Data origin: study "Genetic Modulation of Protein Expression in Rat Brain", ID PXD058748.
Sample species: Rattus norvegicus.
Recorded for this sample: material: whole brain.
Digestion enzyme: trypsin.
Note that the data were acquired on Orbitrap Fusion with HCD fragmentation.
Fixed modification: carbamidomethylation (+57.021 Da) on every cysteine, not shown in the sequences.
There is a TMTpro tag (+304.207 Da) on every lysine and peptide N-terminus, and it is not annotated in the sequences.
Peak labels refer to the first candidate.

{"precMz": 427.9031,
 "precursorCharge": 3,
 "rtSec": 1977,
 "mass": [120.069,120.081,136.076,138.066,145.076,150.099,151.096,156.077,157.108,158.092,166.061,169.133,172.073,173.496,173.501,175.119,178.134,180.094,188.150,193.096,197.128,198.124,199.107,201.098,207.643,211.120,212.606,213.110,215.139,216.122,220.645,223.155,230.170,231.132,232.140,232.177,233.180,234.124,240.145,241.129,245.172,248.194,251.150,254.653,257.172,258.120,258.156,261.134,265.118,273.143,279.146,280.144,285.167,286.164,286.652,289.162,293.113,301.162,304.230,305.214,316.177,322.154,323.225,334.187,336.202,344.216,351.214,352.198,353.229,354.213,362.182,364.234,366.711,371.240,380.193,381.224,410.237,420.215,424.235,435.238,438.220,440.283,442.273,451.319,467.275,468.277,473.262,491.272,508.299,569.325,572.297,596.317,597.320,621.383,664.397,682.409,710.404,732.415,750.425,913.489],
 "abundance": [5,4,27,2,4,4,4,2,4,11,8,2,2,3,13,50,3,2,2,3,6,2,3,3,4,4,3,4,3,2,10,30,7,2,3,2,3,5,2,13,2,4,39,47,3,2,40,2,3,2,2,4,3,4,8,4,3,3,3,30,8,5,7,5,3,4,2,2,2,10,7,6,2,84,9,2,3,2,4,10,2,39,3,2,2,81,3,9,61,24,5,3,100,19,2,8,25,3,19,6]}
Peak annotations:
175.119 y1 +R
322.154 y2 +M(+15.99)
435.238 y3 +L
572.297 y4 +H
286.652 y4²⁺
468.277 b1 +Y
597.320 b2 +E
710.404 b3 +I
424.235 b4²⁺ +H
157.108 y1-H2O
158.092 y1-NH3
258.156 y2-CH4SO
371.240 y3-CH4SO
508.299 y4-CH4SO
254.653 y4-CH4SO²⁺
621.383 y5-CH4SO
750.425 y6-CH4SO
440.283 a1
569.325 a2
682.409 a3
362.182 EIH-H2O internal
364.234 IHL internal
380.193 EIH internal
136.076 imm Y
305.214 tag ion
Proposed peptides:
1. YEIHLM(+15.99)R, 98%
PTMs: oxidation on M6
Elemental formula: C51[13C]7H93N13[15N]2O15S
Theoretical neutral mass: 1280.6872 Da
Matched intensity: 68%
Cleavages seen: 6 of 6
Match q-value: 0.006